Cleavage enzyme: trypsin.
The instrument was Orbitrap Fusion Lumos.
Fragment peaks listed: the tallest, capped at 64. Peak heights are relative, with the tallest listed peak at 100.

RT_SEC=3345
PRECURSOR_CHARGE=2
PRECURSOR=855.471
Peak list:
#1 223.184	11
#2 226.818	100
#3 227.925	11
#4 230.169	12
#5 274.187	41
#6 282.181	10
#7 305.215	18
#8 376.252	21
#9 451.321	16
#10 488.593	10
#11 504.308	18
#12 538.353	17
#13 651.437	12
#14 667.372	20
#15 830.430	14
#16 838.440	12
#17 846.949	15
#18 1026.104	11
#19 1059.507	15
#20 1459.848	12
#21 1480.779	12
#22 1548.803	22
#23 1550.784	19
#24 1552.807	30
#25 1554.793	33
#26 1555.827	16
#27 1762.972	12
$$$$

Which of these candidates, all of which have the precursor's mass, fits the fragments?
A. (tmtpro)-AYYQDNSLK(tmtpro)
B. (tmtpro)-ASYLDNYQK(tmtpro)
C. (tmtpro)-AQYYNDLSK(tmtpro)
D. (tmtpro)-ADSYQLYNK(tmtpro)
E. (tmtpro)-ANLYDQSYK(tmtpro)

C, which is (tmtpro)-AQYYNDLSK(tmtpro).

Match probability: 99%
Identified fragments:
| m/z | ion |
|---|---|
| 451.321 | y1 |
| 538.353 | y2 |
| 651.437 | y3 |
| 376.252 | b1 |
| 504.308 | b2 |
| 667.372 | b3 |
| 830.430 | b4 |
| 1059.507 | b6 |
| 846.949 | prec-NH3^2 |
| 305.215 | tag ion |